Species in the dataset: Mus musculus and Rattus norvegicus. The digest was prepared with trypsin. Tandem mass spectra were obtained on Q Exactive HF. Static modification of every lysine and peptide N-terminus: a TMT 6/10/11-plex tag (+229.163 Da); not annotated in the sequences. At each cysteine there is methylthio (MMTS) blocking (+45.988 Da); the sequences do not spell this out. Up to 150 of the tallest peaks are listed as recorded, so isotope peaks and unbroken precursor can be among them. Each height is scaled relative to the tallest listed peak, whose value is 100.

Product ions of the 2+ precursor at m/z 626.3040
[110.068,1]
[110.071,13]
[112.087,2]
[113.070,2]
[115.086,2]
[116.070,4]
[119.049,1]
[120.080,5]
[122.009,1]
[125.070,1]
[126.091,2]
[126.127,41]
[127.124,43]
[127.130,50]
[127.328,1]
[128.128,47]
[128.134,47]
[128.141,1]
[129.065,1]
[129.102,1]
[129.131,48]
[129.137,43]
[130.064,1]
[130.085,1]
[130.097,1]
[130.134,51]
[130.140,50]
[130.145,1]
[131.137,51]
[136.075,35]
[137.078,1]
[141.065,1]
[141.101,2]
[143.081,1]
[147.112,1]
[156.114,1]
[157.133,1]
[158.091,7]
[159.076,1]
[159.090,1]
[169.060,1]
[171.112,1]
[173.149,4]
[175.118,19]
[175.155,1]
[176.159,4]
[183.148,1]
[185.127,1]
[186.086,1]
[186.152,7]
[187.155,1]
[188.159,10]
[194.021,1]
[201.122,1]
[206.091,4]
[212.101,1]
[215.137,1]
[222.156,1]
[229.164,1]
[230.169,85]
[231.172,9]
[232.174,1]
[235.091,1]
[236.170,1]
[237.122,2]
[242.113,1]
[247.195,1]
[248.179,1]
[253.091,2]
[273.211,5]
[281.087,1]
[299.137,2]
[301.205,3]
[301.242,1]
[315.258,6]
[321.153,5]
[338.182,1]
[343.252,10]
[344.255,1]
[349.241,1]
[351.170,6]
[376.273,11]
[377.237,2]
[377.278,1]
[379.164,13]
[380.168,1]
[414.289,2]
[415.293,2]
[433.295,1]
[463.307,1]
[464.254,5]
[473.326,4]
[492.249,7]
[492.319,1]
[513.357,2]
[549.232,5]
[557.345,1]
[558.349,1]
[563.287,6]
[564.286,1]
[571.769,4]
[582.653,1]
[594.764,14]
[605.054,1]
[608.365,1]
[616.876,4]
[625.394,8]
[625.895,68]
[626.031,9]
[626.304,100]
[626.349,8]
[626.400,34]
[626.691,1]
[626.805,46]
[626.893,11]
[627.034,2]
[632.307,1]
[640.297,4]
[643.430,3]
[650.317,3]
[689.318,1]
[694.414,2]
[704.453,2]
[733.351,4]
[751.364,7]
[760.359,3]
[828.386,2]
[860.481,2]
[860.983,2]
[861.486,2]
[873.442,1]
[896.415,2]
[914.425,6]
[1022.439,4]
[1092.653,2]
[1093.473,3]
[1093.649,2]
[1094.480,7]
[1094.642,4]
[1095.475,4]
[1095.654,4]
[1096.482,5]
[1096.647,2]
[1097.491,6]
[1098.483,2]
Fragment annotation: 112.09: imm(R-NH3), 126.13: reporter ion, 127.12: reporter ion, 127.13: reporter ion, 128.13: reporter ion, 128.13: reporter ion, 128.14: reporter ion, 129.13: reporter ion, 129.14: reporter ion, 130.13: reporter ion, 130.14: reporter ion, 130.15: reporter ion, 131.14: reporter ion, 136.08: imm(Y), 137.08: imm(Y) 13C, 158.09: y1-NH3, 175.12: y1, 230.17: intact tag, 231.17: intact tag 13C, 232.17: intact tag 13C2, 321.15: y2-NH3, 338.18: y2, 351.17: a1, 379.16: b1, 380.17: b1 13C, 464.25: a2, 492.25: b2, 563.29: b3, 564.29: b3 13C, 626.30: precursor²⁺, 632.31: b4-H2O, 650.32: b4, 689.32: y5, 733.35: b5-H2O, 751.36: b5, 760.36: y6, 873.44: y7, 896.42: b6-H2O, 914.43: b6
Possible peptides:
1) CIASTYYR [secure]
Modifications: only the fixed ones
Mass error: -4.5 ppm
Share of listed intensity explained: 65%
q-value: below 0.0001
Precursor neutral mass: 1250.593 Da
Stretches of unproven order: none